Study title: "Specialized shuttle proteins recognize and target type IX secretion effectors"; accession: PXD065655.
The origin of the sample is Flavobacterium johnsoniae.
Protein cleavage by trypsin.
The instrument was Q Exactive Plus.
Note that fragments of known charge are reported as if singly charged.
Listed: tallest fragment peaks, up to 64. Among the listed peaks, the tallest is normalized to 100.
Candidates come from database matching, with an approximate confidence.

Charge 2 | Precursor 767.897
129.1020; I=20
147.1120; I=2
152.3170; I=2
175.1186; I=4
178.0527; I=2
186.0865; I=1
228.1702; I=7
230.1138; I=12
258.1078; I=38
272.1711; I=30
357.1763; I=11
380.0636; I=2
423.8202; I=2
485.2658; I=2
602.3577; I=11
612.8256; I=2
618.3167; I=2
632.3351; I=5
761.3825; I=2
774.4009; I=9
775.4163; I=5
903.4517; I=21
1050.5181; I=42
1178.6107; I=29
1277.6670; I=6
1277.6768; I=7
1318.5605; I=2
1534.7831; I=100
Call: AE(+57.02)VKFEGDTLVNR
Est. probability: 0.45
Competing matches: (+57.02)-AEVKFEGDTLVNR (confidence 0.30)
Too few site-determining ions to place the modification firmly.
Peak labels under the best match: 175.1186 = y1; 228.1702 = VK internal; 230.1138 = a2; 258.1078 = b2; 357.1763 = b3; 485.2658 = b4; 602.3577 = y5; 632.3351 = b5; 761.3825 = b6; 774.4009 = y7; 903.4517 = y8; 1050.5181 = y9; 1178.6107 = y10; 1277.6768 = y11; 1534.7831 = precursor